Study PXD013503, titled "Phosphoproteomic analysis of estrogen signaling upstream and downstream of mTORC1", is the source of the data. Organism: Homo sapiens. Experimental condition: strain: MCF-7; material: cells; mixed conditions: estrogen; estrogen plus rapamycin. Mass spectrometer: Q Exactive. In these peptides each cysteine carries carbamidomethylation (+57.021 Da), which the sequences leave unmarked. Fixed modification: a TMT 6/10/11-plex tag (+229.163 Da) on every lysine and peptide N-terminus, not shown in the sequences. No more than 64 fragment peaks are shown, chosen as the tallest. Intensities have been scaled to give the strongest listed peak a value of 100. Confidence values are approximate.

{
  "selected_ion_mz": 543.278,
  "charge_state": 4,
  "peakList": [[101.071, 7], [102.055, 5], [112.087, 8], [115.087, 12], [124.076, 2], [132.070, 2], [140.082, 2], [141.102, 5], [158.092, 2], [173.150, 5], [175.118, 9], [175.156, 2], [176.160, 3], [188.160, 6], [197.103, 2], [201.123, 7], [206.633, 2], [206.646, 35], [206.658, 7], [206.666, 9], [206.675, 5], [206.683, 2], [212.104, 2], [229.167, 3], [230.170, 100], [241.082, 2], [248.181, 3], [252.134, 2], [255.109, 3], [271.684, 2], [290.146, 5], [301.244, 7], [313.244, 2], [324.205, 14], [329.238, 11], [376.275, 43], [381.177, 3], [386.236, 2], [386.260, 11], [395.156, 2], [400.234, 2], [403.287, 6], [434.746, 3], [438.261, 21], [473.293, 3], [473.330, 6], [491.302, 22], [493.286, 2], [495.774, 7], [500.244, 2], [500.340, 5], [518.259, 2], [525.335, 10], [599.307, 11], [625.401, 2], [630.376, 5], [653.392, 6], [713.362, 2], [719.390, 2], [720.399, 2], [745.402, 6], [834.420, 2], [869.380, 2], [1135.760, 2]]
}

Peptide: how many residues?
Residues: 14.

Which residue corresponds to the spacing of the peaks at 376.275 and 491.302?
Gap of 115.027 observed, consistent with residue mass 115.027 for aspartate (D).

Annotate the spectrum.
y1 (376.275), y2 (491.302), y3++ (324.205), y5++ (438.261), y6++ (495.774), b1 (329.238), b2 (386.260), b3++ (271.684), b5++ (400.234), y2-H2O (473.293), y3-NH3 (630.376), y4-NH3 (745.402), b3-NH3 (525.335), b4-NH3 (653.392), b6-H3PO4++ (434.746), b9-H3PO4++ (599.307), b11-H3PO4++ (713.362), a1 (301.244), int. DLDR (500.244), immonium Q (101.071), immonium E (102.055), immonium R-NH3 (112.087), whole tag (230.170)

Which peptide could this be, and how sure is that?
VGRQES[Phospho]VDDLDRDK - secure